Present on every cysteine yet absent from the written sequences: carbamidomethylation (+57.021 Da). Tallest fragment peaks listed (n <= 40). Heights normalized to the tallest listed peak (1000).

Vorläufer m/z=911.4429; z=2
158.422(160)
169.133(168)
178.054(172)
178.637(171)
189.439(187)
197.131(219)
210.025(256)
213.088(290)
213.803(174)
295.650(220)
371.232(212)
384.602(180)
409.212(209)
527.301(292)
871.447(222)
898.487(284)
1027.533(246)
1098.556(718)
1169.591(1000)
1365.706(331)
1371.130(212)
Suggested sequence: [Acetyl]-MAPDPVAAETAAQGPTPR (probable)
Modified residues: acetylation on the N-terminus; Elemental formula: C77H124N22O27S; Error: -0.8 ppm; Backbone bonds with an ion: 6 of 17; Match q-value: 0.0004; Protein: Acyl-CoA (8-3)-desaturase (FADS1, O60427); Species: Homo sapiens; Neutral mass: 1820.871 Da; Stretches of unproven order: M1-D4, P5-V6, T10-Q13, G14-R18
Fragment assignments: {"y5": 527.301, "y9": 898.487, "y10": 1027.533, "y11": 1098.556, "y12": 1169.591, "y14": 1365.706, "int PV-CO": 169.133, "int PV": 197.131, "int PD": 213.088, "int PDPV": 409.212}

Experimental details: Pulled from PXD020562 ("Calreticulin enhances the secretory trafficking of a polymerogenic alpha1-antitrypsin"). The material is from Homo sapiens. The proteins underwent trypsin digestion. Frag. method: HCD.